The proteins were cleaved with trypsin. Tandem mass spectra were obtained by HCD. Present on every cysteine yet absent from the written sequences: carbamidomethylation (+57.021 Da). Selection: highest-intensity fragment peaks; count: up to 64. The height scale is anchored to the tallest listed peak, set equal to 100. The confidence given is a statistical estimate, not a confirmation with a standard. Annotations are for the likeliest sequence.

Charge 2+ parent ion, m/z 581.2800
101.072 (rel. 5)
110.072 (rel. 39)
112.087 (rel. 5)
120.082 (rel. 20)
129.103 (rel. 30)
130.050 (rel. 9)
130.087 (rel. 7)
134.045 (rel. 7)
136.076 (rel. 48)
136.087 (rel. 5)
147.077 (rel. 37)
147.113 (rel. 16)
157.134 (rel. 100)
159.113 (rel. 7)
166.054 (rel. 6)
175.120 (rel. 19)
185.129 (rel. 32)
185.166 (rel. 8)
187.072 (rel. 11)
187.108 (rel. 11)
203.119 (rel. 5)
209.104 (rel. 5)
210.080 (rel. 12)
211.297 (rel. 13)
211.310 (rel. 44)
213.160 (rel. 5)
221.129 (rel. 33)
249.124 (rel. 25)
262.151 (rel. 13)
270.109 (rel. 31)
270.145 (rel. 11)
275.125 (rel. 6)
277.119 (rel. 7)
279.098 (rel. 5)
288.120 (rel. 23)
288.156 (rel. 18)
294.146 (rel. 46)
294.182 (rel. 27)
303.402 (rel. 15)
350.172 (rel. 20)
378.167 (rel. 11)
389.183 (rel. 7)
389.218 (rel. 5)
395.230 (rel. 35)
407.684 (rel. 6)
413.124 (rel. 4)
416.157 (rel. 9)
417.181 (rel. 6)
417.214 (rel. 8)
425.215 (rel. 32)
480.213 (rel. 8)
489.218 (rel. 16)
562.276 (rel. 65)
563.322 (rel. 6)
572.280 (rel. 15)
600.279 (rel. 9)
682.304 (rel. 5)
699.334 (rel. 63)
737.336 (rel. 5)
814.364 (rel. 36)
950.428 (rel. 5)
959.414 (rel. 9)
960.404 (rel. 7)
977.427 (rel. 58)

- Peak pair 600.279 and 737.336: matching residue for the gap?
  The residue mass of histidine (H) is 137.059, which matches the gap of 137.057.

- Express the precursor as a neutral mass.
  Multiplying (m/z − 1.00728) by 2 gives a neutral mass of 1160.545 Da.

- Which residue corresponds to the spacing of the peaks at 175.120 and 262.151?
  A gap of 87.031 fits serine (S), residue mass 87.032.

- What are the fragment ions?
  175.12 (y1 +R), 262.15 (y2 +S), 425.22 (y3 +Y), 562.28 (y4 +H), 699.33 (y5 +H), 350.17 (y5(2+)), 814.36 (y6 +D), 407.68 (y6(2+)), 977.43 (y7 +Y), 489.22 (y7(2+)), 185.13 (b2 +AI), 600.28 (b5 +YDH), 737.34 (b6 +H), 682.30 (y5-NH3), 959.41 (y7-H2O), 960.40 (y7-NH3), 480.21 (y7-H2O(2+)), 157.13 (a2), 572.28 (precursor-H2O(2+)), 275.13 (int(HH)), 279.10 (int(YD)), 416.16 (int(YDH)), 110.07 (immonium H), 112.09 (immonium R-NH3), 136.08 (immonium Y)

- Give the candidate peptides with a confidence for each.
  AIYDHHYSR
P(correct): 0.99
Other possibilities: none

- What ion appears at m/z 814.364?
  Peak m/z 814.364 -> y6: the last 6 residues (DHHYSR), charge 1+.

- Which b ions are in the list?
  b2, b5 and b6.

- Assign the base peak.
  The peak at m/z 157.134 is the ion a2, which here means the first 2 residues (AI), charge 1+, minus CO.

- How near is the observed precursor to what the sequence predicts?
  The calculated m/z is 581.2754, so the error is +7.9 ppm.